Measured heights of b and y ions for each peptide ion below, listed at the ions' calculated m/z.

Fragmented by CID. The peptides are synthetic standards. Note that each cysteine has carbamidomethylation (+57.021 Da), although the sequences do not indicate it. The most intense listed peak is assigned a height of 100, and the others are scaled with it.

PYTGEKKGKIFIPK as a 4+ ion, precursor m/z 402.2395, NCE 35
147.113 [5] [y1]
244.166 [31] [y2]
249.171 [1] [y6(3+)]
252.663 [3] [y4(2+)]
261.123 [18] [b2]
287.820 [3] [b8(3+)]
309.205 [8] [y5(2+)]
310.876 [5] [y8(3+)]
330.519 [17] [b9(3+)]
353.574 [94] [y9(3+)]
357.250 [14] [y3]
362.171 [27] [b3]
368.213 [36] [b10(3+)]
373.252 [11] [y6(2+)]
396.589 [4] [y10(3+)]
415.596 [5] [y11(3+)]
417.236 [6] [b11(3+)]
419.193 [3] [b4]
431.227 [3] [b8(2+)]
449.278 [100] [y12(3+)]
454.931 [69] [b12(3+)]
465.810 [13] [y8(2+)]
487.282 [38] [b13(3+)]
495.274 [23] [b9(2+)]
503.633 [95] [y13(3+)]
504.318 [76] [y4]
529.858 [8] [y9(2+)]
548.235 [19] [b5]
551.816 [24] [b10(2+)]
594.379 [3] [y10(2+)]
617.402 [9] [y5]
622.890 [23] [y11(2+)]
625.351 [8] [b11(2+)]
673.414 [13] [y12(2+)]
676.330 [3] [b6]
681.893 [16] [b12(2+)]
730.419 [2] [b13(2+)]

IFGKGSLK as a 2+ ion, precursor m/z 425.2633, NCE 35
147.113 [4] [y1]
261.160 [17] [b2]
295.668 [3] [b6(2+)]
318.181 [2] [b3]
368.721 [48] [y7(2+)]
404.250 [9] [y4]
532.345 [3] [y5]
589.367 [100] [y6]
590.330 [27] [b6]
703.414 [8] [b7]
736.435 [26] [y7]

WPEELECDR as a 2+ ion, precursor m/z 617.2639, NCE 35
175.119 [4] [y1]
284.139 [10] [b2]
290.146 [8] [y2]
346.655 [4] [y5(2+)]
411.177 [3] [y6(2+)]
413.182 [14] [b3]
450.177 [51] [y3]
475.698 [1] [y7(2+)]
524.224 [100] [y8(2+)]
542.225 [18] [b4]
579.219 [86] [y4]
655.309 [5] [b5]
692.303 [54] [y5]
784.351 [6] [b6]
821.346 [63] [y6]
950.388 [46] [y7]
1047.441 [50] [y8]
1059.409 [14] [b8]

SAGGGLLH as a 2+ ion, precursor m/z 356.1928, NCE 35
156.077 [9] [y1]
159.076 [36] [b2]
216.098 [4] [b3]
269.161 [1] [y2]
273.119 [2] [b4]
277.158 [2] [y6(2+)]
312.677 [3] [y7(2+)]
382.245 [1] [y3]
439.266 [4] [y4]
443.225 [3] [b6]
496.288 [6] [y5]
553.309 [100] [y6]
556.309 [1] [b7]
624.346 [1] [y7]

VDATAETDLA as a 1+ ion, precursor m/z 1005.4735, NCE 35
458.225 [2] [b5]
548.256 [3] [y5]
587.267 [7] [b6]
619.293 [3] [y6]
688.315 [5] [b7]
720.341 [2] [y7]
791.378 [2] [y8]
803.342 [42] [b8]
916.426 [100] [b9]

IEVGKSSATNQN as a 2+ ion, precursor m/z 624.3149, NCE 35
243.134 [54] [b2]
261.119 [8] [y2]
342.202 [18] [b3]
375.162 [18] [y3]
399.224 [4] [b4]
437.237 [5] [b9(2+)]
476.210 [22] [y4]
494.259 [21] [b10(2+)]
503.252 [100] [y10(2+)]
527.319 [17] [b5]
547.247 [17] [y5]
558.288 [77] [b11(2+)]
567.773 [8] [y11(2+)]
614.351 [12] [b6]
634.279 [4] [y6]
701.383 [19] [b7]
721.311 [16] [y7]
772.420 [35] [b8]
849.406 [7] [y8]
873.468 [40] [b9]
906.428 [40] [y9]
987.511 [19] [b10]
1005.496 [56] [y10]
1115.569 [6] [b11]

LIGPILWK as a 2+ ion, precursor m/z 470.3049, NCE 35
227.175 [23] [b2]
284.197 [2] [b3]
333.192 [1] [y2]
357.221 [1] [y6(2+)]
413.763 [2] [y7(2+)]
607.418 [1] [b6]
656.413 [4] [y5]
713.434 [100] [y6]
793.497 [2] [b7]
826.519 [2] [y7]

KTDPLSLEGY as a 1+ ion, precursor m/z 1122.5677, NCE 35
345.177 [2] [b3]
481.229 [2] [y4]
555.314 [9] [b5]
568.261 [4] [y5]
642.346 [6] [b6]
755.430 [26] [b7]
778.398 [100] [y7]
884.472 [53] [b8]
893.425 [4] [y8]
941.494 [19] [b9]
994.473 [3] [y9]

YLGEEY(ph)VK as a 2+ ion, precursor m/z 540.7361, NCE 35
246.181 [1] [y2]
277.155 [19] [b2]
334.176 [2] [b3]
459.204 [3] [y7(2+)]
463.219 [3] [b4]
489.211 [5] [y3]
618.253 [8] [y4]
747.296 [3] [y5]
804.318 [100] [y6]
835.291 [2] [b6]
917.402 [4] [y7]
934.359 [2] [b7]